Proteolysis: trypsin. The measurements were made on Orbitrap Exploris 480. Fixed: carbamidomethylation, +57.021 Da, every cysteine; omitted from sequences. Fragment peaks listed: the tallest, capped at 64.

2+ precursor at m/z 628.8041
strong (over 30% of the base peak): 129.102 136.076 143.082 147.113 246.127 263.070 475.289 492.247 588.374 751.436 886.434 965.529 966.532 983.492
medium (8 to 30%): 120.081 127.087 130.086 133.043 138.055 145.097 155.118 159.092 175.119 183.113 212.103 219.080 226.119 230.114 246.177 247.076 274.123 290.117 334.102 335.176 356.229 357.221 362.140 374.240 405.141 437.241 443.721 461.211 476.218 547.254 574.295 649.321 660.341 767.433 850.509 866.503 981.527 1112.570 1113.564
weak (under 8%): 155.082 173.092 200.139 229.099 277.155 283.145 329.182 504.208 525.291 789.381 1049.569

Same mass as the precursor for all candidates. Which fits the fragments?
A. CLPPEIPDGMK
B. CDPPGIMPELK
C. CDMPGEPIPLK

Chosen: A (CLPPEIPDGMK).

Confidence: very high, 99%
What each peak is:
y(1)-H2O: 129.102
y(1)-NH3: 130.086
a(1): 133.043
y(1): 147.113
a(2): 246.127
b(2): 274.123
y(3): 335.176
int LPPE: 437.241
y(8)++: 443.721
y(9)++: 492.247
y(5): 547.254
int PPEIPD: 649.321
y(6): 660.341
y(7): 789.381
y(8): 886.434
y(9): 983.492
Probable second peptide in the scan: AAM[Oxidation]DVYLTQVK (2+, m/z 627.82): b(2) 143.082, b(3) 290.117, y(3) 374.240, b(4) 405.141, y(4) 475.289, y(5) 588.374, y(6) 751.436, y(7) 850.509, y(8) 965.529, y(9) 1112.570